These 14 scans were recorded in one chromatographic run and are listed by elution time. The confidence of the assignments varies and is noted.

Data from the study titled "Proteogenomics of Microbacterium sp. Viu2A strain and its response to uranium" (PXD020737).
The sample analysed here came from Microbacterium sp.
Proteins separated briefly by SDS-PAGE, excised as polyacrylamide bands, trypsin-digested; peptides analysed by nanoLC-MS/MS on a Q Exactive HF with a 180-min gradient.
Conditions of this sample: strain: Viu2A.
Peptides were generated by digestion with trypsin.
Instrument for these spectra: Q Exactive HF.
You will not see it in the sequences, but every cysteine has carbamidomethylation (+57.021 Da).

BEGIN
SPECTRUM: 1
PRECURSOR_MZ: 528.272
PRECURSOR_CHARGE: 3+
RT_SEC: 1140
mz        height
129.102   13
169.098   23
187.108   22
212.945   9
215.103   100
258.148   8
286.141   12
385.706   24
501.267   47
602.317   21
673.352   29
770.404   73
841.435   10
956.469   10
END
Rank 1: VTGGTVASPGDYRFR
Reliability: about even, 60%
Lower-ranked matches: something else - about even, 40%
Labelled peaks: b9 at 770.404; b8 at 673.352; b3 at 258.148
Likely co-fragmented peptide: VDAPATPEQK/2 at m/z 528.27, with b2 at 215.103; b3 at 286.141; y4 at 501.267; y5 at 602.317; y8 at 841.435; y9 at 956.469

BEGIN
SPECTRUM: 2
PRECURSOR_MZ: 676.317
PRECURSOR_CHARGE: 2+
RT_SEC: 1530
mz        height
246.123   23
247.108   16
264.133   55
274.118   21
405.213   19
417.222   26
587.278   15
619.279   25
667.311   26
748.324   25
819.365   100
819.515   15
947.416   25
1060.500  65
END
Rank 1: QYLQAESDNQR
Reliability: almost certain, 99%
Labelled peaks: y7 at 819.365; y9 at 1060.500; a2 at 264.133; prec-H2O++ at 667.311; y3 at 417.222; y6 at 748.324; y5 at 619.279; y8 at 947.416; b2-H2O at 274.118; b3 at 405.213; b5-NH3 at 587.278

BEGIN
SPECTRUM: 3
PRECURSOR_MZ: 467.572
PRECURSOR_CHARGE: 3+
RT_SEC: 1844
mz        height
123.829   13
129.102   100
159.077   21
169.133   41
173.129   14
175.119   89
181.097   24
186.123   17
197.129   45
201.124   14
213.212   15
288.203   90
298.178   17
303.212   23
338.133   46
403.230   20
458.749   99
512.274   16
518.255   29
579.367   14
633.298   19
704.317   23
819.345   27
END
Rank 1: GKPVTVDADDDIR
Reliability: almost certain, 99%
Labelled peaks: y2 at 288.203; y1 at 175.119; y4 at 518.255; y7 at 819.345; y6 at 704.317; y3 at 403.230; b2 at 186.123

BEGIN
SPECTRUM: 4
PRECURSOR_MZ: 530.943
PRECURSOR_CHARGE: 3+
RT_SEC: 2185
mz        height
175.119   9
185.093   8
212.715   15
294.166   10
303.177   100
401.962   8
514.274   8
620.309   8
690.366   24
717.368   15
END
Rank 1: RHPGLEPSPYQPGR
Reliability: highly likely, 90%
Labelled peaks: b6 at 690.366; y6 at 717.368; b2 at 294.166; y1 at 175.119; y5 at 620.309

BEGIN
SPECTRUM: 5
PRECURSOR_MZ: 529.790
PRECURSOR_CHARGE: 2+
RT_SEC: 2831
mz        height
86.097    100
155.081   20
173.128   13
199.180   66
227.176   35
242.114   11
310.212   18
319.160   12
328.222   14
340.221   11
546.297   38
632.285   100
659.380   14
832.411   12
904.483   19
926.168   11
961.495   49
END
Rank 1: LLTVPTDDGK
Reliability: highly likely, 90%
Labelled peaks: L/I immonium at 86.097; y6 at 632.285; a2 at 199.180; b2 at 227.176; b3-H2O at 310.212; b3 at 328.222; y8 at 832.411; y3 at 319.160

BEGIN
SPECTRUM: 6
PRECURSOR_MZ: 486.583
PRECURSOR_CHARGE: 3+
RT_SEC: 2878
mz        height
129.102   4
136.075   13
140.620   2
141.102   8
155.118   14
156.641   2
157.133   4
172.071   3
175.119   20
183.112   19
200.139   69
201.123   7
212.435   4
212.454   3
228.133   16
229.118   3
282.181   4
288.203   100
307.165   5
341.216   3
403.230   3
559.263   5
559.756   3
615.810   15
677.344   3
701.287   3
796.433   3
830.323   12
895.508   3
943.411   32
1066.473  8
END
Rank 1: NLLEQEGRDDLR
Reliability: highly likely, 90%
Labelled peaks: y2 at 288.203; a2 at 200.139; y1 at 175.119; b2 at 228.133; y10++ at 615.810; internal-DL-CO at 201.123; y9++ at 559.263; y3 at 403.230; internal-DL at 229.118; b3 at 341.216

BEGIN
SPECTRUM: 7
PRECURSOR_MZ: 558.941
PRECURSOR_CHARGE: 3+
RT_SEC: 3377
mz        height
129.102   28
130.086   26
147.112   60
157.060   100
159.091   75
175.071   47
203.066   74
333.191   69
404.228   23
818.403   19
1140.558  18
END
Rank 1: SDENLAREDQLAWK
Reliability: highly likely, 90%
Labelled peaks: W immonium at 159.091; b2 at 203.066; y2 at 333.191; y1 at 147.112; a2 at 175.071; y1-H2O at 129.102; y1-NH3 at 130.086; y3 at 404.228

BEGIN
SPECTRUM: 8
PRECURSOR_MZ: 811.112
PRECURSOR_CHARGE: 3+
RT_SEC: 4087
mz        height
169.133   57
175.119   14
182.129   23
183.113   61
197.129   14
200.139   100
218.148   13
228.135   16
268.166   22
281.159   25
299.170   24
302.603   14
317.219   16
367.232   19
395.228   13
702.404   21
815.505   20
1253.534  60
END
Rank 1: QVALLEQDYAKDNKLSVAQVAK
Reliability: highly likely, 90%
Labelled peaks: a2 at 200.139; b3-H2O at 281.159; b3 at 299.170; y7 at 702.404; y8 at 815.505; y3 at 317.219; b2 at 228.135; b4-NH3 at 395.228; y2 at 218.148

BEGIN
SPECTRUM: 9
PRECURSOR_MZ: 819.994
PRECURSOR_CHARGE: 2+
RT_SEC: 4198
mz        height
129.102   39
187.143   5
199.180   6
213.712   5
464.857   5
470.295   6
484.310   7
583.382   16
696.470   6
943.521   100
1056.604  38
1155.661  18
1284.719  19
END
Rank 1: ILKEVLPESSGVIVR
Reliability: highly likely, 90%
Labelled peaks: y9 at 943.521; y10 at 1056.604; y12 at 1284.719; y11 at 1155.661; b5 at 583.382; b4 at 484.310; b6 at 696.470; internal-LKEV at 470.295; a2 at 199.180

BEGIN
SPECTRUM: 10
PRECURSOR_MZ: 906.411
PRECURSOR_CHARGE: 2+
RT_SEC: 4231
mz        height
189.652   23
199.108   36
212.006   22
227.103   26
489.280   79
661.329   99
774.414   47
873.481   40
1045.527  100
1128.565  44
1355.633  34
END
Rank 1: TPEEYM[Oxidation]GDVIGDLNSR
Reliability: highly likely, 90%
Labelled peaks: y10 at 1045.527; y6 at 661.329; y4 at 489.280; y7 at 774.414; y11-CH4SO at 1128.565; y8 at 873.481; b2 at 199.108; y12 at 1355.633; internal-PE at 227.103

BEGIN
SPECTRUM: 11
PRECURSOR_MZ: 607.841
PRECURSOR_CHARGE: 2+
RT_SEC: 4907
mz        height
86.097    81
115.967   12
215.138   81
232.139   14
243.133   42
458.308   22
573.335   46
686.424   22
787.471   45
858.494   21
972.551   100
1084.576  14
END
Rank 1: LENATLDLLGR
Reliability: almost certain, 99%
Labelled peaks: y9 at 972.551; L/I immonium at 86.097; a2 at 215.138; y5 at 573.335; y7 at 787.471; b2 at 243.133; y4 at 458.308; y6 at 686.424; y8 at 858.494; y2 at 232.139; y10-NH3 at 1084.576

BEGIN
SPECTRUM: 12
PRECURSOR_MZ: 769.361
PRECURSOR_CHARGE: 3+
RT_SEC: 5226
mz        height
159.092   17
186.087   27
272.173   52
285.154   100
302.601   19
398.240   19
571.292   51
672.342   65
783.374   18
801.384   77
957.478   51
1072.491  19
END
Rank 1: NAVLYSGEVDWDGVETGNQPR
Reliability: highly likely, 90%
Labelled peaks: b3 at 285.154; y7 at 801.384; y6 at 672.342; y2 at 272.173; y9 at 957.478; y5 at 571.292; b2 at 186.087; y10 at 1072.491; b4 at 398.240; y7-H2O at 783.374; W immonium at 159.092

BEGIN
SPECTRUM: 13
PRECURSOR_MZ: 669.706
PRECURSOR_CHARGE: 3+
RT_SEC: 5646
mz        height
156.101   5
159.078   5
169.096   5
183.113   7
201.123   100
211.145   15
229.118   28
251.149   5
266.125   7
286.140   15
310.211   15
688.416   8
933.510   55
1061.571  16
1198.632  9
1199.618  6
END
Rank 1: DLGTPLVIHQPAYSILNR
Reliability: highly likely, 90%
Labelled peaks: a2 at 201.123; y8 at 933.510; b2 at 229.118; y9 at 1061.571; internal-PLV at 310.211; b3 at 286.140; internal-PL at 211.145; y10 at 1198.632; internal-PLVIHQ at 688.416; internal-HQ at 266.125; internal-GT at 159.078; internal-PA at 169.096; internal-IH at 251.149

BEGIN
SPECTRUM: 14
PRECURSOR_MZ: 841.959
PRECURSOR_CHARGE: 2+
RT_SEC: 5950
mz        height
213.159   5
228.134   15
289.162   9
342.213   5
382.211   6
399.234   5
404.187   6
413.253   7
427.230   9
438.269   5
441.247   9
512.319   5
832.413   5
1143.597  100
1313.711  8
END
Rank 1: VAGAAGIPTILSLDDGGR
Reliability: highly likely, 90%
Labelled peaks: y11 at 1143.597; b3 at 228.134; b6 at 427.230; y3 at 289.162; y13 at 1313.711; y4 at 404.187; a6 at 399.234; y8 at 832.413